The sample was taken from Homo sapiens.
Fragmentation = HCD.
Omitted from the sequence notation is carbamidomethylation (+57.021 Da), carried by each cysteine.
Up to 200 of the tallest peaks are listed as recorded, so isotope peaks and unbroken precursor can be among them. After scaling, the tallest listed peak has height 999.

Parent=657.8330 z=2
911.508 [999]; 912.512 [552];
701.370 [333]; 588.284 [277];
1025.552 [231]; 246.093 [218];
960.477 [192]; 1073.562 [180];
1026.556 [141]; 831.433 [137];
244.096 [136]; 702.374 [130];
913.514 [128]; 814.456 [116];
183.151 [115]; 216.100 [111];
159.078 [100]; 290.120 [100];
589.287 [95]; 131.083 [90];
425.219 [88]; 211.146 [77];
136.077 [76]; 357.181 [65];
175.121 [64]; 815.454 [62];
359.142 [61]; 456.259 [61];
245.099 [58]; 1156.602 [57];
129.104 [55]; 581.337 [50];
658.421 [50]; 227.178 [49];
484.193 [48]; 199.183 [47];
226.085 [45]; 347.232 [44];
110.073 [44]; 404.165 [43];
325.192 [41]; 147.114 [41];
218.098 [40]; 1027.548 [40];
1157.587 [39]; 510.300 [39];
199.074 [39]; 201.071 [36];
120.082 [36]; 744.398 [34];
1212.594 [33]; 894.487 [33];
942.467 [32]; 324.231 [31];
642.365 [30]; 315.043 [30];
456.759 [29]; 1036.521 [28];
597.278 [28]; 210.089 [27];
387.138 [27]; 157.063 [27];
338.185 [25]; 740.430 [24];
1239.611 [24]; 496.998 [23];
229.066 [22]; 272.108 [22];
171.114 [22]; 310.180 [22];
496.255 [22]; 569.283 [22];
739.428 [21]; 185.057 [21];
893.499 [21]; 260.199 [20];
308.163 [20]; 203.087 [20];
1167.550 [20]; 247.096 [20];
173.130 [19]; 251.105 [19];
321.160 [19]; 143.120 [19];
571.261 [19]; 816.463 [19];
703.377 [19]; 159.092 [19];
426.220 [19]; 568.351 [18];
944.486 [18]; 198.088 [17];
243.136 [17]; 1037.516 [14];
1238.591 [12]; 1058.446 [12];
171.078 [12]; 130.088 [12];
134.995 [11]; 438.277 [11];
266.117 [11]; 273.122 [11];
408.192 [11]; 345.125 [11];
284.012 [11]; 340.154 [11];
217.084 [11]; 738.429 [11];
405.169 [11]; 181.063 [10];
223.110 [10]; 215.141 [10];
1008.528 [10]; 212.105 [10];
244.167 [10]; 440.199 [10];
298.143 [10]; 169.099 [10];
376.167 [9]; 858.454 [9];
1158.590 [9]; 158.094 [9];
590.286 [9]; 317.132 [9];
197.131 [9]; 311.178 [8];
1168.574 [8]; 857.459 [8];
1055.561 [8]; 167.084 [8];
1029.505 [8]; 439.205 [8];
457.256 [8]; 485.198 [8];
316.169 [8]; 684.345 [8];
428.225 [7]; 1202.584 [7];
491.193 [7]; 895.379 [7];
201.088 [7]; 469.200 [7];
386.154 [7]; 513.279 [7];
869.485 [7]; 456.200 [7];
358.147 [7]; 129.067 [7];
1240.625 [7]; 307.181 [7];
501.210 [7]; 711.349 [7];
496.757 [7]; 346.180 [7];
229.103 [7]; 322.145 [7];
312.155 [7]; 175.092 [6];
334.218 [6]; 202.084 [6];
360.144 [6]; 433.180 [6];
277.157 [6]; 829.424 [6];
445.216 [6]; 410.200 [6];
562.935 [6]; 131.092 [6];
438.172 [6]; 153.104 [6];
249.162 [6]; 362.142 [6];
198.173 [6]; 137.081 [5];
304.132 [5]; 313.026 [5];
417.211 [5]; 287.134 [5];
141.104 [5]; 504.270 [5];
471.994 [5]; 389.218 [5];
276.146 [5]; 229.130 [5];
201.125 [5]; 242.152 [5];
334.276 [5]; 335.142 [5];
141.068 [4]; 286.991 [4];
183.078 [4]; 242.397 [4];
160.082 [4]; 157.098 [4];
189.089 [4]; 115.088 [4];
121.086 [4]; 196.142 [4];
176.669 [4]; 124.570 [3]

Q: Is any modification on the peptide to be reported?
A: Negative.

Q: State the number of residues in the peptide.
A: Number of residues: 11.

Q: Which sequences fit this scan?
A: SAMNPIIYSYR, 99%

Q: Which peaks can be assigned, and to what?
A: 175.12 is y1+ | 338.19 is y2+ | 425.22 is y3+ | 588.28 is y4+ | 701.37 is y5+ | 814.46 is y6+ | 911.51 is y7+ | 456.26 is y7++ | 1025.55 is y8+ | 513.28 is y8++ | 1156.60 is y9+ | 159.08 is b2+ | 290.12 is b3+ | 404.17 is b4+ | 158.09 is y1-NH3+ | 321.16 is y2-NH3+ | 408.19 is y3-NH3+ | 571.26 is y4-NH3+ | 684.35 is y5-NH3+ | 893.50 is y7-H2O+ | 894.49 is y7-NH3+ | 1008.53 is y8-NH3+ | 504.27 is y8-H2O++ | 141.07 is b2-H2O+ | 272.11 is b3-H2O+ | 386.15 is b4-H2O+ | 387.14 is b4-NH3+ | 484.19 is b5-NH3+ | 597.28 is b6-NH3+ | 131.08 is a2+ | 376.17 is a4+ | 175.09 is int AM-CO | 183.15 is int PI-CO | 199.18 is int II-CO | 203.09 is int AM | 211.15 is int PI | 212.11 is int NP | 218.10 is int MN-CO | 223.11 is int YS-CO | 227.18 is int II | 246.09 is int MN | 249.16 is int IY-CO | 251.11 is int YS | 277.16 is int IY | 317.13 is int AMN | 324.23 is int PII | 325.19 is int NPI | 438.28 is int NPII | 136.08 is immonium Y | 137.08 is immonium Y iso1 | 160.08 is b2+ iso1 | 247.10 is int MN iso1 | 405.17 is b4+ iso1 | 426.22 is y3+ iso1 | 456.76 is y7++ iso1 | 485.20 is b5-NH3+ iso1 | 589.29 is y4+ iso1 | 590.29 is y4+ iso2 | 702.37 is y5+ iso1 | 703.38 is y5+ iso2 | 815.45 is y6+ iso1 | 816.46 is y6+ iso2 | 912.51 is y7+ iso1 | 913.51 is y7+ iso2 | 1026.56 is y8+ iso1

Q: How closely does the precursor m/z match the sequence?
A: Computed m/z 657.8292, giving +5.8 ppm error.

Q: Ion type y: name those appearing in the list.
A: y1, y2, y3, y4, y5, y6, y7, y8 and y9.

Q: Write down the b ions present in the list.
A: b2, b3 and b4.